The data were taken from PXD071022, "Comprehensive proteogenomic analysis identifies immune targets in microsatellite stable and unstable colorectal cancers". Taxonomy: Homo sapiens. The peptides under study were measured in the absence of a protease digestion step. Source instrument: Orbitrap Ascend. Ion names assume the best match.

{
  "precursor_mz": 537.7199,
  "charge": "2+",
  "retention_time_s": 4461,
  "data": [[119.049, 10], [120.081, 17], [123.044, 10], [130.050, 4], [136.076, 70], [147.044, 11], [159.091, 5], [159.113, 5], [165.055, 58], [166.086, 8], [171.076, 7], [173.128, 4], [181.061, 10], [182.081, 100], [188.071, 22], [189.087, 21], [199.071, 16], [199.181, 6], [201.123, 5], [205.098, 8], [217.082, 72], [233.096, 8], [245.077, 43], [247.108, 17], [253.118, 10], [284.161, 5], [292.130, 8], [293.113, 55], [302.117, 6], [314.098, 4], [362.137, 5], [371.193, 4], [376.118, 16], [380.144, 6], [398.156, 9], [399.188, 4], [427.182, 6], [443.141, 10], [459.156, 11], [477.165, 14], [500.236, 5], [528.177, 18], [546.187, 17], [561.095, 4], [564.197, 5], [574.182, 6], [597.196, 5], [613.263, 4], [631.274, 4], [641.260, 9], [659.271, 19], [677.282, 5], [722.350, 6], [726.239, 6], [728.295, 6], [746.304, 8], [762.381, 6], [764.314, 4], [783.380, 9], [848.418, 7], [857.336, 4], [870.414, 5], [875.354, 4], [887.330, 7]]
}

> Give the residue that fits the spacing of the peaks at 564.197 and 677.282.
It works out to 113.085, which fits leucine or isoleucine (L/I) (residue mass 113.084).

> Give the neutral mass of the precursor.
1073.425 Da, the result of (m/z minus 1.00728) times 2.

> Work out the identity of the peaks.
{"y_1 +Y": 182.081, "y_3 +SE": 398.156, "b_2 +DE": 245.077, "b_3 +M": 376.118, "b_4 +T": 477.165, "b_5 +S": 564.197, "b_6 +L": 677.282, "b_7 +S": 764.314, "y_2-H2O": 293.113, "y_3-H2O": 380.144, "b_4-H2O": 459.156, "b_5-H2O": 546.187, "b_6-H2O": 659.271, "b_7-H2O": 746.304, "b_8-H2O": 875.354, "a_2": 217.082, "internal-TS-H2O": 171.076, "internal-SL-CO": 173.128, "internal-TS": 189.087, "internal-SL": 201.123, "internal-MT": 233.096, "internal-EMT": 362.137, "imm Y": 136.076}

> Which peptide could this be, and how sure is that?
- DEMTSLSEY | 0.99

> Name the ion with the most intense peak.
The ion y_1 gives the peak at m/z 182.081; it corresponds to the last residue (Y), charge 1+.